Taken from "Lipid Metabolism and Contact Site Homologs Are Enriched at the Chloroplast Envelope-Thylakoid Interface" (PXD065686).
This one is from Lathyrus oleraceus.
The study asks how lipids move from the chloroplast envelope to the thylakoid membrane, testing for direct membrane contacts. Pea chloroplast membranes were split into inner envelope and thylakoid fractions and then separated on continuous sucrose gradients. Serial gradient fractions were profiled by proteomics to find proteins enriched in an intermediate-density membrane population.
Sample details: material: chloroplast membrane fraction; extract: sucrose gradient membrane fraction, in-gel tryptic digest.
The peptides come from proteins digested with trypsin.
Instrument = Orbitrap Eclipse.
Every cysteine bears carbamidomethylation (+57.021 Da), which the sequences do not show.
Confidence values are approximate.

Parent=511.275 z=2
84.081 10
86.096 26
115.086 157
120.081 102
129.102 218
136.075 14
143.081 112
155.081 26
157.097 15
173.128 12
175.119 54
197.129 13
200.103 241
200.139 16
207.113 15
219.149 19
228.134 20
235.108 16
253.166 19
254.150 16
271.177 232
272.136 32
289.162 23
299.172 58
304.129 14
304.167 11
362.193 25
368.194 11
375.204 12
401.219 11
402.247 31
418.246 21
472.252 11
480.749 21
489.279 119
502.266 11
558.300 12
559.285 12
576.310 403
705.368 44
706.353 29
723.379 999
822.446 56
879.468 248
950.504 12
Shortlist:
- AAGVFSSINR 99%
Modifications: none
Elemental formula: C44H72N14O14
Calculated mass: 1020.5352 Da
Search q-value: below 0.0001
Species: Pisum sativum
Stretches of unproven order: none
Peak assignments: [(86.096, "Imm-L/I"), (115.086, "a2"), (120.081, "Imm-F"), (129.102, "internal GV-CO"), (143.081, "b2"), (157.097, "internal GV"), (175.119, "y1"), (200.103, "b3"), (200.139, "internal IN-CO"), (207.113, "internal FS-CO"), (228.134, "internal IN"), (235.108, "internal FS"), (271.177, "a4"), (272.136, "y2-NH3"), (289.162, "y2"), (299.172, "b4"), (304.167, "internal GVF"), (362.193, "y6 2+"), (375.204, "internal AGVF"), (402.247, "y3"), (472.252, "y4-NH3"), (489.279, "y4"), (502.266, "p-H2O 2+"), (558.300, "y5-H2O"), (559.285, "y5-NH3"), (576.310, "y5"), (705.368, "y6-H2O"), (706.353, "y6-NH3"), (723.379, "y6"), (822.446, "y7"), (879.468, "y8"), (950.504, "y9")]